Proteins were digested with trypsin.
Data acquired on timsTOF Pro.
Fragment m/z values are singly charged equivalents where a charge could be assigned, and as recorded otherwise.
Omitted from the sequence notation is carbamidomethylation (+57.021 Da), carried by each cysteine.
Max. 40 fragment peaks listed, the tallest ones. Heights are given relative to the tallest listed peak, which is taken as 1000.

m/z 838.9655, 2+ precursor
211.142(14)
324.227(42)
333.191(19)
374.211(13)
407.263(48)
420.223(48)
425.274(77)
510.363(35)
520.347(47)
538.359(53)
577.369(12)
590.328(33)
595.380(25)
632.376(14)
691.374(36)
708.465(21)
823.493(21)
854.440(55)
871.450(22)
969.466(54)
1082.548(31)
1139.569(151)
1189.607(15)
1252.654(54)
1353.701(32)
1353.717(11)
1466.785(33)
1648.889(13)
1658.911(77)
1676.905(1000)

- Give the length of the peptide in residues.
  15 residues in total.

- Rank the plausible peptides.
  PLLTLGLDYTGISWK
P(correct): 99%

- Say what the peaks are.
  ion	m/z
b_2	211.142
b_3	324.227
y_2	333.191
b_4-H2O	407.263
y_3	420.223
b_4	425.274
a_5	510.363
b_5-H2O	520.347
b_5	538.359
b_6-H2O	577.369
y_5	590.328
b_6	595.380
y_6	691.374
b_7	708.465
b_8	823.493
y_7	854.440
y_8	969.466
y_9	1082.548
y_10	1139.569
y_11	1252.654
y_12	1353.701
y_13	1466.785